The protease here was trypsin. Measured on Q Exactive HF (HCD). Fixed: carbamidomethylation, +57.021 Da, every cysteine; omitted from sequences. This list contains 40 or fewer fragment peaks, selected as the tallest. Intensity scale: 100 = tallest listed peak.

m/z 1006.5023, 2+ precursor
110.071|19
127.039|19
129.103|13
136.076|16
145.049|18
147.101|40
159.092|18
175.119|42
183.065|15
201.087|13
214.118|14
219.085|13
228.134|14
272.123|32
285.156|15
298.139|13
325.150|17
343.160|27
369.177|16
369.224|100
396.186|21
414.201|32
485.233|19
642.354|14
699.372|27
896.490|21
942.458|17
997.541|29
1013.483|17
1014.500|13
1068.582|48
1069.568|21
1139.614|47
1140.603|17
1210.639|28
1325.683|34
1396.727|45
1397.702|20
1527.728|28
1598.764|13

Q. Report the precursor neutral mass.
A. 2010.990 Da, which is the difference m/z − 1.00728 multiplied by 2.

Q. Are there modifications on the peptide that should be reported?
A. None.

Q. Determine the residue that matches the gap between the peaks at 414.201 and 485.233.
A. Observed difference: 71.032. Matching residue: alanine (A). Residue mass: 71.037.

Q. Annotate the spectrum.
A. y_1 +R (175.119), y_3 +PP (369.224), y_10 (896.490), y_11 +T (997.541), y_12 +A (1068.582), y_13 +A (1139.614), y_14 +A (1210.639), y_15 +D (1325.683), y_16 +A (1396.727), y_18 +AM (1598.764), b_2 +AE (201.087), b_3 +A (272.123), b_4 +A (343.160), b_5 +A (414.201), b_6 +A (485.233), b_4-H2O (325.150), b_5-H2O (396.186), internal-AAA (214.118), internal-GGI (228.134), internal-AAAA (285.156)

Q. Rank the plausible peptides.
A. AEAAAAMADAAATSAAAGGIPPR
Confidence: 0.99

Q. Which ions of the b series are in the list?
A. b2, b3, b4, b5 and b6.